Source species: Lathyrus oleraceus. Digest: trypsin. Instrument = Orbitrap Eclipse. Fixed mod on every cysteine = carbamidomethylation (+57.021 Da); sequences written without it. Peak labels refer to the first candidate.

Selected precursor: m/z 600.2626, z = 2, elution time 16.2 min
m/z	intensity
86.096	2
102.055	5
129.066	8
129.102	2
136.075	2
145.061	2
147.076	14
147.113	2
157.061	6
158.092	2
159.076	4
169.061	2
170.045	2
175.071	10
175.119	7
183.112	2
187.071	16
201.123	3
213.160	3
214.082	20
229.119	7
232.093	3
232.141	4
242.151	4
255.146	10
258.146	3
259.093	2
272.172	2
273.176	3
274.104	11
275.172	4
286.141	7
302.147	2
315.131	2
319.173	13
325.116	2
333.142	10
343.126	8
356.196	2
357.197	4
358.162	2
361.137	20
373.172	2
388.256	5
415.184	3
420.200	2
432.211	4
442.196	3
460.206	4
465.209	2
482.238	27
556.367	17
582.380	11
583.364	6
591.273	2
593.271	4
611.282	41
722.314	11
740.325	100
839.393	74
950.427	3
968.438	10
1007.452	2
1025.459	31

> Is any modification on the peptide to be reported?
No, none to report.

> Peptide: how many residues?
A total of 11 residues.

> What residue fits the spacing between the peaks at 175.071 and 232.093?
The interval measures 57.022 and matches glycine (G), residue mass 57.021.

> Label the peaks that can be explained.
{"175.12": "y1+ +R", "232.14": "y2+ +G", "319.17": "y3+ +S", "482.24": "y4+ +Y", "611.28": "y5+ +E", "740.33": "y6+ +E", "839.39": "y7+ +V", "420.20": "y7++", "968.44": "y8+ +E", "1025.46": "y9+ +G", "175.07": "b2+ +SS", "232.09": "b3+ +G", "361.14": "b4+ +E", "460.21": "b5+ +V", "158.09": "y1-NH3+", "302.15": "y3-NH3+", "465.21": "y4-NH3+", "593.27": "y5-H2O+", "722.31": "y6-H2O+", "950.43": "y8-H2O+", "1007.45": "y9-H2O+", "157.06": "b2-H2O+", "214.08": "b3-H2O+", "343.13": "b4-H2O+", "442.20": "b5-H2O+", "147.08": "a2+", "333.14": "a4+", "432.21": "a5+", "145.06": "internal-SG", "159.08": "internal-GE-CO", "169.06": "internal-GE-H2O", "187.07": "internal-GE", "201.12": "internal-EV-CO", "229.12": "internal-EV", "259.09": "internal-EE", "274.10": "internal-SGE", "286.14": "internal-GEV", "358.16": "internal-EVE", "373.17": "internal-SGEV", "415.18": "internal-GEVE", "102.06": "immonium E", "136.08": "immonium Y"}

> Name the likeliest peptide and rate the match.
SSGEVEEYSGR, 99%

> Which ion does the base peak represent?
m/z 740.325 corresponds to y6+, i.e. the last 6 residues (EEYSGR), charge 1+.

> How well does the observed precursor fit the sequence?
Compared with the calculated m/z (600.2624), the error amounts to +0.4 ppm.

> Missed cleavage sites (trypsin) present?
The peptide contains none.

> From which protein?
indole-3-pyruvate monooxygenase (KIW84_031067, A0A9D5AZU3, Pisum sativum), residues 132 to 142.